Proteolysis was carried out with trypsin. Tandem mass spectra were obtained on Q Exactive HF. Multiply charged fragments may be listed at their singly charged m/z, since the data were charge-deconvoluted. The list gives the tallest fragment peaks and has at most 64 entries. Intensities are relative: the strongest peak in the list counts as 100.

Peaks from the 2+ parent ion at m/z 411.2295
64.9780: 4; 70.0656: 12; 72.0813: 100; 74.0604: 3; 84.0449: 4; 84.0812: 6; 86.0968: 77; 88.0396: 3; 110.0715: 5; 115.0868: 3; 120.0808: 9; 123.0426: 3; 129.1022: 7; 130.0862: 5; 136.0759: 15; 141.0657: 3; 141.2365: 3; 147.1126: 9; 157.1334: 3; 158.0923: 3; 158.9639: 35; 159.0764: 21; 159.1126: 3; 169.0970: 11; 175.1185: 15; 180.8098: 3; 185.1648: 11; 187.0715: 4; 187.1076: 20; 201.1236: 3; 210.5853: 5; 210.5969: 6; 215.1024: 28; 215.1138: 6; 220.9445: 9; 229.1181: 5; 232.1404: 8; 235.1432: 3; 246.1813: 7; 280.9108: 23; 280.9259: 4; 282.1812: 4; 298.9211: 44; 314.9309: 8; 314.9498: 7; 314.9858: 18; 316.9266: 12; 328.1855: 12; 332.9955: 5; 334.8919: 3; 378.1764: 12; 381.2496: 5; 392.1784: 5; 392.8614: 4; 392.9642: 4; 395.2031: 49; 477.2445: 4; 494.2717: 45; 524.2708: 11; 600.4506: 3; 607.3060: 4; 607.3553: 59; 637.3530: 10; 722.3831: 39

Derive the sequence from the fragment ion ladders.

For precursor m/z 411.2295 and charge 2+: neutral mass 820.444 Da.

y series read C-terminus first; origin at water plus a proton (19.018):
y1 175.1185: +156.1007 = R
y2 232.1404: +57.0219 = G
y3 395.2031: +163.0627 = Y
y4 494.2717: +99.0686 = V
y5 607.3553: +113.0836 = L/I
y6 722.3831: +115.0278 = D
Gap from the last y ion to MH+: 99.07 = V

b ions in order from the N-terminus, measured from a proton (1.007):
b2 215.1024: +214.0951 = a gap consistent with D + V
b3 328.1855: +113.0831 = L/I

VDLVYGR is the matched peptide, and its calculated mass is 820.444 Da. The masses do not tell L from I, so that choice is not read from the ladders.

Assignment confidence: 99%
Fragment annotation:
- y(1), 175.1185
- y(2), 232.1404
- y(3), 395.2031
- y(4), 494.2717
- y(5), 607.3553
- y(6), 722.3831
- b(2), 215.1024
- b(3), 328.1855
- y(1)-17, 158.0923
- y(2)-17, 215.1138
- y(3)-17, 378.1764
- y(4)-17, 477.2445
- a(2), 187.1076
- internal DL-28, 201.1236
- internal DL, 229.1181
- imm(V), 72.0813
- imm(L/I), 86.0968
- imm(D), 88.0396
- imm(Y), 136.0759